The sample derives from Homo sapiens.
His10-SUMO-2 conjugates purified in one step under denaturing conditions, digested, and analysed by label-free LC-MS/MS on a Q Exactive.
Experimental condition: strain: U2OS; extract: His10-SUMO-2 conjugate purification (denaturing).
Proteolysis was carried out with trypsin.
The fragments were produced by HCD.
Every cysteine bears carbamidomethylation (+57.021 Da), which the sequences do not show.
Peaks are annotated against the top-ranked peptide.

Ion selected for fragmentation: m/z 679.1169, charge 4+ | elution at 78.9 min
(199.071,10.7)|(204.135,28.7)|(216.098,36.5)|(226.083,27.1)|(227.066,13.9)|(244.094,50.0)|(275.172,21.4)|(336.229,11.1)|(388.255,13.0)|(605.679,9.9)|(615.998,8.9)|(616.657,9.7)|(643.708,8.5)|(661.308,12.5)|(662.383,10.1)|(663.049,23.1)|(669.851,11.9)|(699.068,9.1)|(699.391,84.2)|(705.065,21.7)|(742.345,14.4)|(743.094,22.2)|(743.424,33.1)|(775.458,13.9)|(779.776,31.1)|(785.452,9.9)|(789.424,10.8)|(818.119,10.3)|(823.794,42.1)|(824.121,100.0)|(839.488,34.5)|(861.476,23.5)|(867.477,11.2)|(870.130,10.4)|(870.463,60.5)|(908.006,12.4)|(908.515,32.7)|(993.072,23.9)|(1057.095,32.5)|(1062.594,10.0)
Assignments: 204.14 = y2+, 216.10 = a2+, 226.08 = b2-H2O+, 227.07 = b2-NH3+, 244.09 = b2+, 275.17 = y3+, 336.23 = y9+++, 388.26 = y4+, 605.68 = y16+++, 662.38 = y18+++, 705.07 = y19+++, 775.46 = y14++, 785.45 = y21+++, 823.79 = y22+++, 824.12 = y22+++ M+1, 839.49 = y15++, 908.01 = y16++, 908.52 = y16++ M+1, 993.07 = y18++, 1057.10 = y19++
Ranking:
- NEDQIQGLHQACQLARHVLLLAGK via the M+1 peak [probable]
Mods: only the fixed ones; Intensity explained: 57%; Bond coverage: 11 of 23; Species: Homo sapiens; Residues the ladder does not order: N1-E2, Q4-I5, G7-L8, A11-A15, R16-L20, G23-K24